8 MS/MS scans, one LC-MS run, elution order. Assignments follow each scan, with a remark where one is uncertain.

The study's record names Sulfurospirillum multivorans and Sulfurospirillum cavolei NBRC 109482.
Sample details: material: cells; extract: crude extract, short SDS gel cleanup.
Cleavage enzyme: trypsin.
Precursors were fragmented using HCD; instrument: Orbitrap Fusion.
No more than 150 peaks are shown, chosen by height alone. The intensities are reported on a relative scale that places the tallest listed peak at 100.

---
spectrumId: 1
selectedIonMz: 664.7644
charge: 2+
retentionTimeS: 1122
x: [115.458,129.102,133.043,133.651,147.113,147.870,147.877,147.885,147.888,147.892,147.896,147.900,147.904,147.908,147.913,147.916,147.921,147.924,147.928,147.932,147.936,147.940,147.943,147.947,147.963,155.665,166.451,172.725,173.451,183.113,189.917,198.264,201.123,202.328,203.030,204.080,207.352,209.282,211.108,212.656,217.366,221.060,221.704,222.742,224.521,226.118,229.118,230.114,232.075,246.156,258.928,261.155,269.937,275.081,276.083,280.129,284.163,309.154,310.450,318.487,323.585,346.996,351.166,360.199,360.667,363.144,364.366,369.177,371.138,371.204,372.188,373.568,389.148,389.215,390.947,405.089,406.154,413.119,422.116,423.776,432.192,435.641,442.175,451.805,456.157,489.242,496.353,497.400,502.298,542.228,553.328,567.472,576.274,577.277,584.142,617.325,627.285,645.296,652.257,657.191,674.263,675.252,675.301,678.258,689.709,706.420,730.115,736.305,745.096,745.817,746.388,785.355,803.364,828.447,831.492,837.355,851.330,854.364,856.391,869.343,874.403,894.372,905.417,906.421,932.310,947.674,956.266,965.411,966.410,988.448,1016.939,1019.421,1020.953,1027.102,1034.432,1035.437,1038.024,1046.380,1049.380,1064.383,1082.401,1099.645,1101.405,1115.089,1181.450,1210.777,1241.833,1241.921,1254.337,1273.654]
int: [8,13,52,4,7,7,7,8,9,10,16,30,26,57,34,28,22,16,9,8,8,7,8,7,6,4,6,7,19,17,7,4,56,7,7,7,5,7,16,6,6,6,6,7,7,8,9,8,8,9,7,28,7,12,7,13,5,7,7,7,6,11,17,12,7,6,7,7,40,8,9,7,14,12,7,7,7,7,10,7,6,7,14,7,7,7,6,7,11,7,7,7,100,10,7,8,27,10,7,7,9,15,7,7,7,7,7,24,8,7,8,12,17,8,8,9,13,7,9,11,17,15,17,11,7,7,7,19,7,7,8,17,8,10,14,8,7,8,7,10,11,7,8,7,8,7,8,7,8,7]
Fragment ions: {"147.113": "y1 +K", "261.155": "y2 +N", "389.215": "y3 +Q", "502.298": "y4 +L", "617.325": "y5 +D", "905.417": "y7 +C(cam)Q", "275.081": "b2 +C(cam)N", "422.116": "b3 +M(ox)", "129.102": "y1-H2O", "371.204": "y3-H2O", "372.188": "y3-NH3", "988.448": "y8-CH4SO", "1034.432": "y8-H2O", "405.089": "b3-NH3", "133.043": "a1", "906.421": "y7 isotope", "1035.437": "y8-H2O isotope"}
Candidate: C(cam)NM(ox)C(cam)QDLQNK as its M+2 isotope [0.85]
Calculated mass: 1325.5162 Da; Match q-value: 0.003; Neutral mass: 1327.514 Da (M+2 peak)

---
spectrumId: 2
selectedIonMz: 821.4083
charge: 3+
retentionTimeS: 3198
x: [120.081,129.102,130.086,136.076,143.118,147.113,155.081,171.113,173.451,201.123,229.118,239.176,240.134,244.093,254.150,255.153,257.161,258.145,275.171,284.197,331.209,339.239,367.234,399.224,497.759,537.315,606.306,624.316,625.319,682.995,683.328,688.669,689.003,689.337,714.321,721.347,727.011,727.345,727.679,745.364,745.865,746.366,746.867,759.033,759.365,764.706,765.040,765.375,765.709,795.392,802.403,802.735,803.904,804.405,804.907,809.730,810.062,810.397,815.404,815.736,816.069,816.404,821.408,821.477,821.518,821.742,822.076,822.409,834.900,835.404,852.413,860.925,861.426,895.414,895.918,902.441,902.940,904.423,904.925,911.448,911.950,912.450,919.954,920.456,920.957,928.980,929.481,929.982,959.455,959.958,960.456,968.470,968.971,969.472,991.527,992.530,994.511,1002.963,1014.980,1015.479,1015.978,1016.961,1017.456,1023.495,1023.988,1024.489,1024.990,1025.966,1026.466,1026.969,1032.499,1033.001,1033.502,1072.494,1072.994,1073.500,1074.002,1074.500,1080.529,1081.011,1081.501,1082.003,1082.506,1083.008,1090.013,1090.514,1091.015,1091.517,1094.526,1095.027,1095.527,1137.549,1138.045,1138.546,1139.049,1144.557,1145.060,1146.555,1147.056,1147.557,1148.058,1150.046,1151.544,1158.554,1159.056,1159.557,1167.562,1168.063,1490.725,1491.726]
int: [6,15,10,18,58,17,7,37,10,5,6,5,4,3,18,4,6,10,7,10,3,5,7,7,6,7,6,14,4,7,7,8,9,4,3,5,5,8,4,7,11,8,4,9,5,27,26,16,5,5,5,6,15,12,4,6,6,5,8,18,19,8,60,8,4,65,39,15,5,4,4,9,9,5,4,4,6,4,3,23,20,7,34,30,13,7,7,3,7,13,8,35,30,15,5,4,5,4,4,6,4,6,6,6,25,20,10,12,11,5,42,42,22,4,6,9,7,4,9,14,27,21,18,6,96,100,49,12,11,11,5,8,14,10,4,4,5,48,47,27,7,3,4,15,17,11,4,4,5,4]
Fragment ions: {"147.113": "y1 +K", "275.171": "y2 +Q", "624.316": "y4 +W(ox)F", "994.511": "y7 +VRD", "497.759": "y7²⁺", "803.904": "y12²⁺", "860.925": "y13²⁺ +N", "911.448": "y14²⁺ +T", "968.470": "y15²⁺ +N", "1032.499": "y16²⁺ +Q", "1090.013": "y17²⁺ +D", "727.011": "y17³⁺", "1146.555": "y18²⁺ +L", "764.706": "y18³⁺", "802.403": "y19³⁺ +L", "171.113": "b2 +GL", "284.197": "b3 +L", "399.224": "b4 +D", "919.954": "b16²⁺", "1094.526": "b18²⁺ +W(ox)F", "1158.554": "b19²⁺ +Q", "129.102": "y1-H2O", "130.086": "y1-NH3", "257.161": "y2-H2O", "258.145": "y2-NH3", "606.306": "y4-H2O", "795.392": "y12-NH3²⁺", "852.413": "y13-NH3²⁺", "902.441": "y14-H2O²⁺", "902.940": "y14-NH3²⁺", "959.958": "y15-NH3²⁺", "1023.495": "y16-H2O²⁺", "1023.988": "y16-NH3²⁺", "1081.011": "y17-H2O²⁺", "1081.501": "y17-NH3²⁺", "1137.549": "y18-H2O²⁺", "1138.045": "y18-NH3²⁺", "1150.046": "b19-NH3²⁺", "143.118": "a2", "815.404": "parent-H2O³⁺", "815.736": "parent-NH3³⁺", "821.408": "parent³⁺", "201.123": "internal-LD-CO", "229.118": "internal-LD", "244.093": "internal-DQ", "120.081": "immonium F", "625.319": "y4 isotope", "727.345": "y17³⁺ isotope", "727.679": "y17³⁺ 2nd isotope", "765.040": "y18³⁺ isotope", "765.375": "y18³⁺ 2nd isotope", "765.709": "y18³⁺ 3rd isotope", "802.735": "y19³⁺ isotope", "804.405": "y12²⁺ isotope", "804.907": "y12²⁺ 2nd isotope", "816.069": "parent-NH3³⁺ isotope", "816.404": "parent-NH3³⁺ 2nd isotope", "821.742": "parent³⁺ isotope", "822.076": "parent³⁺ 2nd isotope", "822.409": "parent³⁺ 3rd isotope", "861.426": "y13²⁺ isotope", "911.950": "y14²⁺ isotope", "912.450": "y14²⁺ 2nd isotope", "920.456": "b16²⁺ isotope", "920.957": "b16²⁺ 2nd isotope", "960.456": "y15-NH3²⁺ isotope", "968.971": "y15²⁺ isotope", "969.472": "y15²⁺ 2nd isotope", "1024.489": "y16-NH3²⁺ isotope", "1024.990": "y16-NH3²⁺ 2nd isotope", "1033.001": "y16²⁺ isotope", "1033.502": "y16²⁺ 2nd isotope", "1082.003": "y17-NH3²⁺ isotope", "1082.506": "y17-NH3²⁺ 2nd isotope", "1083.008": "y17-NH3²⁺ 3rd isotope", "1090.514": "y17²⁺ isotope", "1091.015": "y17²⁺ 2nd isotope", "1091.517": "y17²⁺ 3rd isotope", "1095.027": "b18²⁺ isotope", "1095.527": "b18²⁺ 2nd isotope", "1138.546": "y18-NH3²⁺ isotope", "1139.049": "y18-NH3²⁺ 2nd isotope", "1147.056": "y18²⁺ isotope", "1147.557": "y18²⁺ 2nd isotope", "1148.058": "y18²⁺ 3rd isotope", "1159.056": "b19²⁺ isotope", "1159.557": "b19²⁺ 2nd isotope"}
Candidate: GLLDQNTNPTREEVRDW(ox)FQK [0.75]
Neutral mass: 2461.203 Da

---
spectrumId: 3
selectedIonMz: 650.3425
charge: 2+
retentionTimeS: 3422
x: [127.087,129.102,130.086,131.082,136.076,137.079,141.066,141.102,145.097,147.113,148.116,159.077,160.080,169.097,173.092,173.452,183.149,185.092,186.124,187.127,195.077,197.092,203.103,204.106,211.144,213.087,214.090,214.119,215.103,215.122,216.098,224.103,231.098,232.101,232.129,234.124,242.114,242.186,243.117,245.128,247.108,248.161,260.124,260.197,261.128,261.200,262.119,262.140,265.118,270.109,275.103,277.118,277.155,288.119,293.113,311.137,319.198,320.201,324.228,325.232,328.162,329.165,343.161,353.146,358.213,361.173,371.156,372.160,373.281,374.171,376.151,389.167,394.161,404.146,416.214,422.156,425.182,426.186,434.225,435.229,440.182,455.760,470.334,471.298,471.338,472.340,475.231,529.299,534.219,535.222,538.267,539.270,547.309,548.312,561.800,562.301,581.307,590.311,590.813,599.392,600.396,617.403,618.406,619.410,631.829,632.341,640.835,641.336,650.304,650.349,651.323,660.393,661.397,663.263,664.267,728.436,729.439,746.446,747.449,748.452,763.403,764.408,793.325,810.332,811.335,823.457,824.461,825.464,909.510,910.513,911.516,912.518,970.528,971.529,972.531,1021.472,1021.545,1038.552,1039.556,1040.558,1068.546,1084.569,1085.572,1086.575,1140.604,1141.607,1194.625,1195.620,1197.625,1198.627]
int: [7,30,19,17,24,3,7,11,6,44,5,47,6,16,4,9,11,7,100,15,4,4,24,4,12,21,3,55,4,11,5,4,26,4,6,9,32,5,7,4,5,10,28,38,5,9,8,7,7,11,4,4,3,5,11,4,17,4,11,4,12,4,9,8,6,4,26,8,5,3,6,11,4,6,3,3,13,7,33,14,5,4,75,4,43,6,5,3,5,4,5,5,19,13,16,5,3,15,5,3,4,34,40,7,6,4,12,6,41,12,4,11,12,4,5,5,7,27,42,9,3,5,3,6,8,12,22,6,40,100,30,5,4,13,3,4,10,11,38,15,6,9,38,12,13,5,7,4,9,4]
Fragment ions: {"147.113": "y1 +K", "260.197": "y2 +L", "373.281": "y3 +I", "470.334": "y4 +P", "617.403": "y5 +F", "746.446": "y6 +E", "909.510": "y7 +Y", "1038.552": "y8 +E", "159.077": "b2 +TG", "260.124": "b3 +T", "389.167": "b4 +E", "129.102": "y1-H2O", "130.086": "y1-NH3", "242.186": "y2-H2O", "728.436": "y6-H2O", "141.066": "b2-H2O", "242.114": "b3-H2O", "371.156": "b4-H2O", "534.219": "b5-H2O", "663.263": "b6-H2O", "810.332": "b7-H2O", "131.082": "a2", "232.129": "a3", "361.173": "a4", "270.109": "internal-GTE-H2O", "288.119": "internal-GTE", "324.228": "internal-PIL", "358.213": "internal-FPI", "374.171": "internal-EFP", "376.151": "internal-TEY-H2O", "394.161": "internal-TEY", "404.146": "internal-EYE-H2O", "422.156": "internal-EYE", "440.182": "internal-YEF", "471.298": "internal-FPIL", "136.076": "immonium Y", "137.079": "immonium Y isotope", "148.116": "y1 isotope", "160.080": "b2 isotope", "243.117": "b3-H2O isotope", "261.128": "b3 isotope", "261.200": "y2 isotope", "325.232": "internal-PIL isotope", "372.160": "b4-H2O isotope", "471.338": "y4 isotope", "472.340": "y4 2nd isotope", "535.222": "b5-H2O isotope", "618.406": "y5 isotope", "619.410": "y5 2nd isotope", "664.267": "b6-H2O isotope", "729.439": "y6-H2O isotope", "747.449": "y6 isotope", "748.452": "y6 2nd isotope", "811.335": "b7-H2O isotope", "910.513": "y7 isotope", "911.516": "y7 2nd isotope", "912.518": "y7 3rd isotope", "1039.556": "y8 isotope", "1040.558": "y8 2nd isotope"}
Candidate: TGTEYEFPILK as its M+2 isotope [0.99]
Calculated mass: 1296.6602 Da; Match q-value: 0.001; Neutral mass: 1298.670 Da (M+2 peak)

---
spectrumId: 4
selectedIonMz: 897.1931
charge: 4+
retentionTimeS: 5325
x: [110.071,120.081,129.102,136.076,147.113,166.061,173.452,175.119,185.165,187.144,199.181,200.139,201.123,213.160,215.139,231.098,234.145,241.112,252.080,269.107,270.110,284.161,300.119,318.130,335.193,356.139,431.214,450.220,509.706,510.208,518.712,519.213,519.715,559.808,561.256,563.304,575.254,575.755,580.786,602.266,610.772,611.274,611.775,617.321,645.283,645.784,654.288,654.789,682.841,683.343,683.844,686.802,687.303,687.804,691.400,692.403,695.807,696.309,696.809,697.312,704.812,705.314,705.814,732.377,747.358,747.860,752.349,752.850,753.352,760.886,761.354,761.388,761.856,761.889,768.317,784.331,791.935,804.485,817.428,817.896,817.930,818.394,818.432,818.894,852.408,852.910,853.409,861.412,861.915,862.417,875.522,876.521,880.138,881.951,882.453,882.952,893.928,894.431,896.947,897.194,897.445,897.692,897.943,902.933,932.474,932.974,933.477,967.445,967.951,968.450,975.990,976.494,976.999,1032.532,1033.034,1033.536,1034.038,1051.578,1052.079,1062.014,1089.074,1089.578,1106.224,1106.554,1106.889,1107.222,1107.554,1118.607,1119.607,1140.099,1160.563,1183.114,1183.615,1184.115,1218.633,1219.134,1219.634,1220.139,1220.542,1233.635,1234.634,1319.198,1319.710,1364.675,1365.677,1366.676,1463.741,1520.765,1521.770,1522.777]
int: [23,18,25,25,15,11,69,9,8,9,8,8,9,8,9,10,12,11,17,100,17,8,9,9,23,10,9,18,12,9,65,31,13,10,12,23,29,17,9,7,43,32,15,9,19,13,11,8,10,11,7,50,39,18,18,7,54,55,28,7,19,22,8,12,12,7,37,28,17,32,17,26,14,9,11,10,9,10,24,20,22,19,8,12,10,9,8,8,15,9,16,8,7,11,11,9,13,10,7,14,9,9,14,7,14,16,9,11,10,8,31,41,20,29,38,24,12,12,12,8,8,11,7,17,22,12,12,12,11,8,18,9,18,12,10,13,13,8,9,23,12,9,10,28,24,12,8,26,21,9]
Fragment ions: {"147.113": "y1 +K", "234.145": "y2 +S", "335.193": "y3 +T", "450.220": "y4 +D", "563.304": "y5 +L", "691.400": "y6 +K", "804.485": "y7 +L", "875.522": "y8 +A", "1118.607": "y10 +NE", "559.808": "y10²⁺", "1233.635": "y11 +D", "617.321": "y11²⁺", "1364.675": "y12 +M", "682.841": "y12²⁺", "1463.741": "y13 +V", "732.377": "y13²⁺", "1520.765": "y14 +G", "760.886": "y14²⁺", "817.428": "y15²⁺ +I", "881.951": "y16²⁺ +E", "932.474": "y17²⁺ +T", "975.990": "y18²⁺ +S", "1032.532": "y19²⁺ +L", "1089.074": "y20²⁺ +I", "1183.114": "y22²⁺ +ST", "1218.633": "y23²⁺ +A", "1106.224": "y31³⁺", "269.107": "b2 +MH", "356.139": "b3 +S", "784.331": "b7", "518.712": "b9²⁺ +HD", "575.254": "b10²⁺ +I", "1220.542": "b11 +A", "610.772": "b11²⁺", "654.288": "b12²⁺ +S", "704.812": "b13²⁺ +T", "761.354": "b14²⁺ +I", "817.896": "b15²⁺ +L", "861.412": "b16²⁺ +S", "129.102": "y1-H2O", "509.706": "b9-H2O²⁺", "645.283": "b12-H2O²⁺", "695.807": "b13-H2O²⁺", "752.349": "b14-H2O²⁺", "852.408": "b16-H2O²⁺", "902.933": "b17-H2O²⁺", "967.445": "b18-H2O²⁺", "241.112": "a2", "896.947": "parent⁴⁺", "187.144": "internal-TI-CO", "201.123": "internal-SL", "215.139": "internal-TI", "231.098": "internal-TE", "300.119": "internal-STE-H2O", "318.130": "internal-STE", "431.214": "internal-LSTE", "110.071": "immonium H", "270.110": "b2 isotope", "510.208": "b9-H2O²⁺ isotope", "519.213": "b9²⁺ isotope", "519.715": "b9²⁺ 2nd isotope", "575.755": "b10²⁺ isotope", "611.274": "b11²⁺ isotope", "611.775": "b11²⁺ 2nd isotope", "645.784": "b12-H2O²⁺ isotope", "654.789": "b12²⁺ isotope", "683.343": "y12²⁺ isotope", "683.844": "y12²⁺ 2nd isotope", "692.403": "y6 isotope", "696.309": "b13-H2O²⁺ isotope", "696.809": "b13-H2O²⁺ 2nd isotope", "697.312": "b13-H2O²⁺ 3rd isotope", "705.314": "b13²⁺ isotope", "705.814": "b13²⁺ 2nd isotope", "752.850": "b14-H2O²⁺ isotope", "753.352": "b14-H2O²⁺ 2nd isotope", "761.388": "y14²⁺ isotope", "761.856": "b14²⁺ isotope", "761.889": "y14²⁺ 2nd isotope", "817.930": "y15²⁺ isotope", "818.394": "b15²⁺ isotope", "818.432": "y15²⁺ 2nd isotope", "818.894": "b15²⁺ 2nd isotope", "852.910": "b16-H2O²⁺ isotope", "853.409": "b16-H2O²⁺ 2nd isotope", "861.915": "b16²⁺ isotope", "862.417": "b16²⁺ 2nd isotope", "876.521": "y8 isotope", "882.453": "y16²⁺ isotope", "882.952": "y16²⁺ 2nd isotope", "897.194": "parent⁴⁺ isotope", "897.445": "parent⁴⁺ 2nd isotope", "897.692": "parent⁴⁺ 3rd isotope", "932.974": "y17²⁺ isotope", "933.477": "y17²⁺ 2nd isotope", "967.951": "b18-H2O²⁺ isotope", "968.450": "b18-H2O²⁺ 2nd isotope", "976.494": "y18²⁺ isotope", "976.999": "y18²⁺ 2nd isotope", "1033.034": "y19²⁺ isotope", "1033.536": "y19²⁺ 2nd isotope", "1034.038": "y19²⁺ 3rd isotope", "1089.578": "y20²⁺ isotope", "1106.554": "y31³⁺ isotope", "1106.889": "y31³⁺ 2nd isotope", "1107.222": "y31³⁺ 3rd isotope", "1119.607": "y10 isotope", "1183.615": "y22²⁺ isotope", "1184.115": "y22²⁺ 2nd isotope", "1219.134": "y23²⁺ isotope", "1219.634": "y23²⁺ 2nd isotope", "1220.139": "y23²⁺ 3rd isotope", "1234.634": "y11 isotope", "1365.677": "y12 isotope", "1366.676": "y12 2nd isotope", "1521.770": "y14 isotope", "1522.777": "y14 2nd isotope"}
Candidate: MHSLDEAHDIASTILSTEIGVMDNEALKLDTSK as its M+1 isotope [0.99]
Calculated mass: 3583.7386 Da; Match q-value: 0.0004; Neutral mass: 3584.743 Da (M+1 peak)

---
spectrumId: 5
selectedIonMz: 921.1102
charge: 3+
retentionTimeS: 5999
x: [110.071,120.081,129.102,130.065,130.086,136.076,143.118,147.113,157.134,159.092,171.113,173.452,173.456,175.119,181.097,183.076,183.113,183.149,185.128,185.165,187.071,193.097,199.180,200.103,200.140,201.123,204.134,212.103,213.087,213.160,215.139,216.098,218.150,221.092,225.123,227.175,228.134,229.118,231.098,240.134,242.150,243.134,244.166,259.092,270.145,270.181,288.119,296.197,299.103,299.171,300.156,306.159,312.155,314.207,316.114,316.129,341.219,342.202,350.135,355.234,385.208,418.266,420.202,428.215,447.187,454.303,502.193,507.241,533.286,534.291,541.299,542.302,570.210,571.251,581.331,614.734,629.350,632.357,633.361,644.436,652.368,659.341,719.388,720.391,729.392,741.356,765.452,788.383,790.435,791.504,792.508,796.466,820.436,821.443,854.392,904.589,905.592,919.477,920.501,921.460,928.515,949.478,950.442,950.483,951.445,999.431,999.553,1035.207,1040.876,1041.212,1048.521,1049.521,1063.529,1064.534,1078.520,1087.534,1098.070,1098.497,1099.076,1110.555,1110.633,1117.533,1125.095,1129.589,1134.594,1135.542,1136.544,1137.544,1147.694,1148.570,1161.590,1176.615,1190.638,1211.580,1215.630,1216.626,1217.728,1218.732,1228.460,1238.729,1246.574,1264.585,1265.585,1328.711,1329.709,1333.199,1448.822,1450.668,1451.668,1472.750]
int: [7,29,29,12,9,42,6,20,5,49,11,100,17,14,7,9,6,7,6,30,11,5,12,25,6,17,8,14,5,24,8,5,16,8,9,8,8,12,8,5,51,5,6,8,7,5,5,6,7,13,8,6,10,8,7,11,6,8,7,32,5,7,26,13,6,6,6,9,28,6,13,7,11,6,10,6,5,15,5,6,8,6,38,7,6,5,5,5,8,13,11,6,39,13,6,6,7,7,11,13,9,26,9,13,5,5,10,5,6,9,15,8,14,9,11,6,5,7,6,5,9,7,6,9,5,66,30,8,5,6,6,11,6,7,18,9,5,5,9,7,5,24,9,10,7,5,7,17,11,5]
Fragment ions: {"175.119": "y1 +R", "306.159": "y2 +M", "420.202": "y3 +N", "533.286": "y4 +L", "632.357": "y5 +V", "719.388": "y6 +S", "820.436": "y7 +T", "949.478": "y8 +E", "1078.520": "y9 +E", "1135.542": "y10 +G", "1264.585": "y11 +E", "1450.668": "y12 +W", "213.160": "b2 +VI", "314.207": "b3 +T", "790.435": "b7", "919.477": "b8 +E", "1048.521": "b9 +E", "1211.580": "b10 +Y", "1117.533": "y10-H2O", "1246.574": "y11-H2O", "1098.497": "y18-NH3²⁺", "296.197": "b3-H2O", "659.341": "b6-H2O", "185.165": "a2", "316.114": "internal-EGE", "502.193": "internal-WEGE", "120.081": "immonium F", "136.076": "immonium Y", "159.092": "immonium W", "534.291": "y4 isotope", "633.361": "y5 isotope", "720.391": "y6 isotope", "821.443": "y7 isotope", "950.483": "y8 isotope", "1049.521": "b9 isotope", "1136.544": "y10 isotope", "1137.544": "y10 2nd isotope", "1265.585": "y11 isotope", "1451.668": "y12 isotope"}
Candidate: VITFSELEEYVWEGEETSVLNMR as its M+1 isotope [0.99]
Calculated mass: 2759.3000 Da; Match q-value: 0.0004; Neutral mass: 2760.309 Da (M+1 peak)

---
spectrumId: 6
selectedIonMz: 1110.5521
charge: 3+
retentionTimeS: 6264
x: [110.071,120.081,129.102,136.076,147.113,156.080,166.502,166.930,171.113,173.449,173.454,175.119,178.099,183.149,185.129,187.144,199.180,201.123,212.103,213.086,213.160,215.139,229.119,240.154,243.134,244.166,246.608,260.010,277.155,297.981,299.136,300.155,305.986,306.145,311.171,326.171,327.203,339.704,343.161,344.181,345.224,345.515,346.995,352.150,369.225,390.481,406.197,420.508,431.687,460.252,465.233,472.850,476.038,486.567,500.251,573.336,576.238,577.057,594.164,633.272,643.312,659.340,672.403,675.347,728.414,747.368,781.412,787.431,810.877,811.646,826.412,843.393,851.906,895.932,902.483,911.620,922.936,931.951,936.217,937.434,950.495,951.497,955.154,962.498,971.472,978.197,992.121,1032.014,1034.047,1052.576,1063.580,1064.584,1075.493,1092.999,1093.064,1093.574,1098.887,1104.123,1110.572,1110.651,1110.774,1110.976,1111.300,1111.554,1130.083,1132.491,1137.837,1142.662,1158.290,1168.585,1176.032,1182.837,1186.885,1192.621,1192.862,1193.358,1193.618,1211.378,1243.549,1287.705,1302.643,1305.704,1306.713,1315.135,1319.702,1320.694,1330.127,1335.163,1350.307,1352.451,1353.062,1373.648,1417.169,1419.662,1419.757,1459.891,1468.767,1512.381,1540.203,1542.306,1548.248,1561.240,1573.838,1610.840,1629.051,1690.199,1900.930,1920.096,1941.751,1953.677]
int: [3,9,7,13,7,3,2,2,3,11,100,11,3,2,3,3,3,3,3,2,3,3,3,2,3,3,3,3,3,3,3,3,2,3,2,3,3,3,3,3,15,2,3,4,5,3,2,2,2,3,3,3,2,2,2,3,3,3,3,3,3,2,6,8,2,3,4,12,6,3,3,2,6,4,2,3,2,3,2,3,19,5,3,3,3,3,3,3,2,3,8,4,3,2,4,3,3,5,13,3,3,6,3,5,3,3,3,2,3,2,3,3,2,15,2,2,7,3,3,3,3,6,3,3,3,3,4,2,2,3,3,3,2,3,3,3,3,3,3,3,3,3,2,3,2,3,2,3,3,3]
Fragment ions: {"175.119": "y1 +R", "345.224": "y3 +GI", "460.252": "y4 +D", "573.336": "y5 +I", "672.403": "y6 +V", "787.431": "y7 +D", "950.495": "y8 +Y", "1063.580": "y9 +L", "1192.621": "y10 +E", "1305.704": "y11 +L", "1468.767": "y12 +Y", "1610.840": "y14 +AA", "352.150": "b3 +STY", "465.233": "b4 +L", "1302.643": "b11", "810.877": "b14²⁺ +AC(cam)S", "895.932": "b16²⁺ +VA", "1287.705": "y11-H2O", "747.368": "b7-H2O", "643.312": "b11-NH3²⁺", "851.906": "b15-NH3²⁺", "922.936": "b17-NH3²⁺", "299.136": "internal-SNP", "306.145": "internal-AAY", "406.197": "internal-YLE", "110.071": "immonium H", "120.081": "immonium F", "136.076": "immonium Y", "951.497": "y8 isotope", "1064.584": "y9 isotope", "1193.618": "y10 isotope", "1306.713": "y11 isotope"}
Candidate: STYLVSNPH(cam)FVAC(cam)SVAAYLELYDVIDGIR [0.70]
Neutral mass: 3328.634 Da

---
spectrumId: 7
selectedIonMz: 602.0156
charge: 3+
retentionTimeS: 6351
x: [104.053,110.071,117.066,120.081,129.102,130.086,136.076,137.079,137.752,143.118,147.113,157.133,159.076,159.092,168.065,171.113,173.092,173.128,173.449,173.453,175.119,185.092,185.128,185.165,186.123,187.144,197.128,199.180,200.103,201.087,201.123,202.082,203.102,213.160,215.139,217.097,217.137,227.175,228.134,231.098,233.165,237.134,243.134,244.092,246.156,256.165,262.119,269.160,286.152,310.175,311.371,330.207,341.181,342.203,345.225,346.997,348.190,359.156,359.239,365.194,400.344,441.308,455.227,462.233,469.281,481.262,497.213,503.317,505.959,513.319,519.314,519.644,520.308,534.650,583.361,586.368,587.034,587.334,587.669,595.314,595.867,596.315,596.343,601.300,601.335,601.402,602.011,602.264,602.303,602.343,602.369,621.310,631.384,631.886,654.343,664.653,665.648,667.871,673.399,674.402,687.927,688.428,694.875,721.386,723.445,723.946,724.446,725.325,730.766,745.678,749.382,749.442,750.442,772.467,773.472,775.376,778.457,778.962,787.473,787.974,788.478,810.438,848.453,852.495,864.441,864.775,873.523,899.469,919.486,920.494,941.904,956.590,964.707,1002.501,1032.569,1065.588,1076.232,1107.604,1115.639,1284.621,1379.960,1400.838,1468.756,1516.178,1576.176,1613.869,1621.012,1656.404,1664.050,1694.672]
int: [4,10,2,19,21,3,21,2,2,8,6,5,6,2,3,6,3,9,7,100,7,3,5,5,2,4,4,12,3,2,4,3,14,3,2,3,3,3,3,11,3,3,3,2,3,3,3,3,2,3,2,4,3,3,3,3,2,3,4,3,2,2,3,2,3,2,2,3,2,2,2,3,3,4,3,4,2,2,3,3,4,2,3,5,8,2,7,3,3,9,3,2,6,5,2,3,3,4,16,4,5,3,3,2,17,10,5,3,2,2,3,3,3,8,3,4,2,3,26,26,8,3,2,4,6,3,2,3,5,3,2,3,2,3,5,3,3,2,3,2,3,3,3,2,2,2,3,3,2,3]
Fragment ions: -
Candidate: no confident match
Neutral mass: 1803.025 Da

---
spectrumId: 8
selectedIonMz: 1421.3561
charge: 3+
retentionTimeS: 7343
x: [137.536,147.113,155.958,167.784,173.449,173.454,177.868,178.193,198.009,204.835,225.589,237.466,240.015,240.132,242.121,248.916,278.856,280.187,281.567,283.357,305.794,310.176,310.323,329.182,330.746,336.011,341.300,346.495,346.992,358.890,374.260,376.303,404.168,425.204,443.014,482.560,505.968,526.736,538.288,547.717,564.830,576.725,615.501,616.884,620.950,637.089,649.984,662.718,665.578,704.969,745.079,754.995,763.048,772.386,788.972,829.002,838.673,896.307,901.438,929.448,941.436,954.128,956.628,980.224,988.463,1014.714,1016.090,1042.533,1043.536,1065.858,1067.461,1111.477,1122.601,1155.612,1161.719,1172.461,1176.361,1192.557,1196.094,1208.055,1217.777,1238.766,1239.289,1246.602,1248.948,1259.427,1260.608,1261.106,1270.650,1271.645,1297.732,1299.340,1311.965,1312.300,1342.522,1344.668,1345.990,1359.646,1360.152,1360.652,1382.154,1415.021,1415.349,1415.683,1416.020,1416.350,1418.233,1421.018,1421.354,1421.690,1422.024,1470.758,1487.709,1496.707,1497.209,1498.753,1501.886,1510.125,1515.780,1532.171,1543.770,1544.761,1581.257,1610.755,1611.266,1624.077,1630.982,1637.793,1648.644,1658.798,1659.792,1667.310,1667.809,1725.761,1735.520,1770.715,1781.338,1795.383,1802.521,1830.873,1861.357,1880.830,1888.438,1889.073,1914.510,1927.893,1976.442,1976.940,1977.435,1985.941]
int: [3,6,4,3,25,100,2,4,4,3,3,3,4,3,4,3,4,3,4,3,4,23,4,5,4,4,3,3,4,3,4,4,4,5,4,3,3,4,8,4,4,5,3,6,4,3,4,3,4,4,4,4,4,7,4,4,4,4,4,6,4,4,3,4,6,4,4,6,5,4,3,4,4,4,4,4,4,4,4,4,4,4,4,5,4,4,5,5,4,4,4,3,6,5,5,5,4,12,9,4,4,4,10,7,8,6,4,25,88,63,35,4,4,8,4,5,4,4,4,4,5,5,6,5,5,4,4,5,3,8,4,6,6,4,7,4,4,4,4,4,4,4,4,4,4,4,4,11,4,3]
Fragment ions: {"147.113": "y1 +K", "310.176": "y2 +Y", "425.204": "y3 +D", "538.288": "y4 +L", "772.386": "y6 +AY", "901.438": "y7 +E", "988.463": "y8 +S", "1344.668": "y12", "1543.770": "y14 +AQ", "1658.798": "y15 +D", "1260.608": "y23²⁺", "1382.154": "y25²⁺ +NE", "329.182": "b4", "929.448": "b9", "1042.533": "b10 +L", "1155.612": "b11 +L", "1270.650": "b12 +D", "1498.753": "b14 +ID", "1359.646": "b25²⁺", "1487.709": "b28²⁺ +AQG", "1976.442": "b37²⁺", "1470.758": "a14", "1415.021": "parent-H2O³⁺", "1415.349": "parent-NH3³⁺", "1421.018": "parent³⁺", "1043.536": "b10 isotope", "1261.106": "y23²⁺ isotope", "1271.645": "b12 isotope", "1360.152": "b25²⁺ isotope", "1360.652": "b25²⁺ 2nd isotope", "1415.683": "parent-NH3³⁺ isotope", "1416.020": "parent-NH3³⁺ 2nd isotope", "1416.350": "parent-NH3³⁺ 3rd isotope", "1421.354": "parent³⁺ isotope", "1421.690": "parent³⁺ 2nd isotope", "1422.024": "parent³⁺ 3rd isotope", "1544.761": "y14 isotope", "1659.792": "y15 isotope", "1976.940": "b37²⁺ isotope", "1977.435": "b37²⁺ 2nd isotope"}
Candidate: AGVTFQTSHLLDIDNEGSVFKDDLDAQGSVLSEAYLDYK as its M+1 isotope [0.65]; else AGVTFQTSHLLDIDN(deam)EGSVFKDDLDAQGSVLSEAYLDYK [0.20]
Deamidation and a 13C precursor both add about 1 Da.
Neutral mass: 4261.046 Da (M+1 peak)